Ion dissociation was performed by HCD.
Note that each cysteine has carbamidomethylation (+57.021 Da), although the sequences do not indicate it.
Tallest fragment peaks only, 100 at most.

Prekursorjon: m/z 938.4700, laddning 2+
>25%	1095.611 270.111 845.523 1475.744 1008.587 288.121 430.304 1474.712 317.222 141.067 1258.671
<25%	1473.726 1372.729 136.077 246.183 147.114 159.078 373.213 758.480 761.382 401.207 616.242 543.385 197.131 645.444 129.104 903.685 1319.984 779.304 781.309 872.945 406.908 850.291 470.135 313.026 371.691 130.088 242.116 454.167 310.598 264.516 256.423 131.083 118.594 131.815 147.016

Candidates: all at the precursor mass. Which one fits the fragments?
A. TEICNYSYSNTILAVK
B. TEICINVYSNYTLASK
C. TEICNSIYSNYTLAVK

TEICNYSYSNTILAVK, candidate A. b and y ions matched: 12 for A, 2 for B and 6 for C.

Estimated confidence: 0.99
Peak labels: y10 1095.611, y8 845.523, y9 1008.587, y4 430.304, y3 317.222, y11 1258.671, y12 1372.729, imm(Y) 136.077, y2 246.183, y1 147.114, y7 758.480, y5 543.385, y1-H2O 129.104, b6 781.309, y1-NH3 130.088